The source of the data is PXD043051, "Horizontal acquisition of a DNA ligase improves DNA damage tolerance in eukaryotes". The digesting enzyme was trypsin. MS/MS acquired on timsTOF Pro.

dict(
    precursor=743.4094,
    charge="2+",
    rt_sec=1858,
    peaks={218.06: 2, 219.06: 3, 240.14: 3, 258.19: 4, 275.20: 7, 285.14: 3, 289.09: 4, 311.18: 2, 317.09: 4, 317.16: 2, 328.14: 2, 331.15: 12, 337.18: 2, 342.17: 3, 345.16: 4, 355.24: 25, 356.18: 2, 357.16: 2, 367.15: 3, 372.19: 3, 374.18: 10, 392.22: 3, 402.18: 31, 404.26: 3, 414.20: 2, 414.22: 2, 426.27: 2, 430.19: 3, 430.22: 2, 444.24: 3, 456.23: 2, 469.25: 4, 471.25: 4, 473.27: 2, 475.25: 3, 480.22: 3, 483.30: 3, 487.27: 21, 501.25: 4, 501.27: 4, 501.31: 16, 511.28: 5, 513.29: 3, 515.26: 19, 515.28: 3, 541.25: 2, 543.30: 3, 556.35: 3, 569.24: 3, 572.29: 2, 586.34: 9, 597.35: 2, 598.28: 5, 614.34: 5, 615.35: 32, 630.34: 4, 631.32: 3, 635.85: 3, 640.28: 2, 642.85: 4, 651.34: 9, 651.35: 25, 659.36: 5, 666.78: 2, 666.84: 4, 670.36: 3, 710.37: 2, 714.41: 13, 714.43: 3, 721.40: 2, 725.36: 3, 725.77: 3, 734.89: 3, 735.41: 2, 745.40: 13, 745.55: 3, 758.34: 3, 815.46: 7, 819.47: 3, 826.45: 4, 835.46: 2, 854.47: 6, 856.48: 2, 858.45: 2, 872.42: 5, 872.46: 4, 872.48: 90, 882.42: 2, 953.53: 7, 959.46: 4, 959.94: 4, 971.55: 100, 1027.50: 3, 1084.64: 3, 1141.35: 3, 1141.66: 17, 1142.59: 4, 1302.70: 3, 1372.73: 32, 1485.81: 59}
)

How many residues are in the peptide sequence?
14 residues long.

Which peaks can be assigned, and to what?
971.55 y9, 872.48 y8, 1485.81 prec, 1372.73 y13, 615.35 y5, 402.18 b4, 651.35 y12^2, 487.27 a5, 515.26 b5, 1141.66 y11, 501.31 y4, 714.41 y6, 331.15 internal C(+57.02)GI, 586.34 a6, 815.46 y7, 275.20 y2, 953.53 y9-H2O, 854.47 y8-H2O, 614.34 b6, 289.09 internal AC(+57.02)G, 345.16 b3, 734.89 prec-NH3^2, 1084.64 y10, 670.36 b13^2, 483.30 y4-H2O, 404.26 y3, 218.06 internal C(+57.02)G, 317.16 a3, 597.35 y5-H2O

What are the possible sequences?
LAC(+57.02)GIVGTVNPEKK
Confidence in the match: 99%
Competing matches: none found

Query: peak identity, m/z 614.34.
The ion b6 gives the peak at m/z 614.34; it corresponds to the first 6 residues (LACGIV), charge 1+.

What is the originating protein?
Superoxide dismutase [Cu-Zn] (OXD698_LOCUS3272, A0A818JKV8, Adineta steineri), residues 176 to 189; it is shared, with other genes numbering 4.

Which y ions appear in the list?
y2, y3, y4, y5, y6, y7, y8, y9, y10, y11, y12 and y13.

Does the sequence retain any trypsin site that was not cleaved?
missed=1; after K13.